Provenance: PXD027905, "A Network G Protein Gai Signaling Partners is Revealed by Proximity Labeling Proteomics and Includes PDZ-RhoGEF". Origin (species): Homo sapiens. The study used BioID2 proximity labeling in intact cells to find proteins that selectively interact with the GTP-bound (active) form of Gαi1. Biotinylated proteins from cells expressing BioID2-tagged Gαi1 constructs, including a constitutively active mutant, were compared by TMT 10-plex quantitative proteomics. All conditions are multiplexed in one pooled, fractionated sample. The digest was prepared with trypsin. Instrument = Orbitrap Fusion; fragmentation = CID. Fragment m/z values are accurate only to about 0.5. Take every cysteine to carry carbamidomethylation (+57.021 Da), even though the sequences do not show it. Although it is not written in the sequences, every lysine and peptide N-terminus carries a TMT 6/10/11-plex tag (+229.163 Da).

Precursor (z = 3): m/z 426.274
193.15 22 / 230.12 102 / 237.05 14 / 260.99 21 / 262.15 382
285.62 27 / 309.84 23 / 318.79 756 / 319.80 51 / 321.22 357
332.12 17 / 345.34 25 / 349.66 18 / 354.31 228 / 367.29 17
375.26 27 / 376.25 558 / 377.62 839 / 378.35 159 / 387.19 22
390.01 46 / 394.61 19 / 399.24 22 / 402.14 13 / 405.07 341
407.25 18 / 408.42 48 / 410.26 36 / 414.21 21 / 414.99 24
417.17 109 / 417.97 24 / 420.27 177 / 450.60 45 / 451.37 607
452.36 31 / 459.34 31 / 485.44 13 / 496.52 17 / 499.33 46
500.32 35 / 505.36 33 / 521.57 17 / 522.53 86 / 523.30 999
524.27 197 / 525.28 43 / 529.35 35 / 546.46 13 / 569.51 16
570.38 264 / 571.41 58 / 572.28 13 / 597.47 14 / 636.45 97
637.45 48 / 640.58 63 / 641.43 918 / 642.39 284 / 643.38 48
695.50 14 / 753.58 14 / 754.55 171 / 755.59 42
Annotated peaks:
m/z 376.25: y1 +K
m/z 523.30: y2 +M[Oxidation]
m/z 262.15: y2++
m/z 636.45: y3 +L
m/z 318.79: y3++
m/z 354.31: y4++ +A
m/z 499.33: b3 +AVV
m/z 570.38: b4 +A
m/z 641.43: b5 +A
m/z 321.22: b5++
m/z 754.55: b6 +L
m/z 377.62: b6++
m/z 451.37: b7++ +M[Oxidation]
m/z 505.36: y2-H2O
m/z 420.27: parent-H2O+++
m/z 524.27: y2 isotope
m/z 571.41: b4 isotope
m/z 637.45: y3 isotope
m/z 642.39: b5 isotope
m/z 755.59: b6 isotope
Peptide: AVVAALM[Oxidation]K
Match probability: 0.98
Elemental formula: C52[13C]8H107N11[15N]2O14S
Matched intensity: 80%
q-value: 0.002
From protein: Signal recognition particle receptor subunit alpha (SRPRA, P08240)
Location: 630-637
Neutral mass: 1275.800 Da